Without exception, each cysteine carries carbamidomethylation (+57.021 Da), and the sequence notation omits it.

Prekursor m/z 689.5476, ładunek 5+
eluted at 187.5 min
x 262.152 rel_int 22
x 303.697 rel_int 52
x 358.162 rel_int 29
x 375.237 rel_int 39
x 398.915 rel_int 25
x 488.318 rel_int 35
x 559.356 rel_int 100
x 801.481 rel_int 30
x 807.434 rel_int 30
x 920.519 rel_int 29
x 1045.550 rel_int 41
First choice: LNHVETLILDEADEMLNMGFLEDIEAIISR (prob. 90%)
Monoisotopic mass: 3442.7000 Da | Share of listed intensity explained: 82% | Observed mass: 3442.702 Da | Order taken from the database: L1-L7, L9-L21, E22-D23, I24-E25, S29-R30
Matched peaks: 262.152 is y2, 375.237 is y3, 488.318 is y4, 559.356 is y5, 801.481 is y7, 1045.550 is y9, 807.434 is b7, 920.519 is b8, 358.162 is internal LDE

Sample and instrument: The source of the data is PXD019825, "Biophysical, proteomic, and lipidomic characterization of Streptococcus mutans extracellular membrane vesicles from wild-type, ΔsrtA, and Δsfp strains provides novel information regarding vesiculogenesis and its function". The sample was taken from Streptococcus mutans serotype C. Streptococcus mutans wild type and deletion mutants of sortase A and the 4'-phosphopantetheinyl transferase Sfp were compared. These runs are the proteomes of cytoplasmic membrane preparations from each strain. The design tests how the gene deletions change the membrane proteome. Recorded for this sample: material: cytoplasmic membrane; medium: Terleckyj defined medium; genotype: srtA deletion. The digestion used trypsin. Measured on Q Exactive HF.